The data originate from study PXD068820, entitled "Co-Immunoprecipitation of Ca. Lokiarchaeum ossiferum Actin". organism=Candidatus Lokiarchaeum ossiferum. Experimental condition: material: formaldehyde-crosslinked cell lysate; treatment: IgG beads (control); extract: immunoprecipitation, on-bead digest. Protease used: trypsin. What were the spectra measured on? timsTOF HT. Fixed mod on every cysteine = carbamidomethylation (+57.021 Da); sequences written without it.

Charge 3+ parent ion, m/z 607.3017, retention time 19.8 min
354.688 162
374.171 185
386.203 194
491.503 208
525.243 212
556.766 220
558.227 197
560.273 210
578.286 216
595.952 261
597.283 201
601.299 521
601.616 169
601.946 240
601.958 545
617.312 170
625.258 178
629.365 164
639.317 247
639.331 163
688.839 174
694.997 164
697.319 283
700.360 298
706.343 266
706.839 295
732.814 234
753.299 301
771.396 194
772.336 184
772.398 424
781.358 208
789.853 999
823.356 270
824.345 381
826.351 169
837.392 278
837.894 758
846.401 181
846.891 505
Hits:
1) KLNESQAPKADNN(deam)FN(deam)K (confidence 0.50)
2) KLNESQAPKADN(deam)NFN(deam)K (confidence 0.25)
3) KLNESQAPKADN(deam)N(deam)FNK (confidence 0.20)
Protein match: Immunoglobulin G-binding protein A (spa, P38507)
Location: 145-160
Taxon: Staphylococcus aureus
Observed mass: 1818.883 Da
Assignments for the leading candidate: 386.203 -> b7 2+, 525.243 -> y9 2+, 601.299 -> p-H2O 3+, 601.616 -> p-NH3 3+, 601.946 -> p-NH3 3+ isotope, 700.360 -> b6, 706.343 -> b13 2+, 706.839 -> b13 2+ isotope, 753.299 -> y6, 771.396 -> b7, 789.853 -> y14 2+, 824.345 -> y7, 837.392 -> b15 2+, 837.894 -> y15-NH3 2+, 846.401 -> y15 2+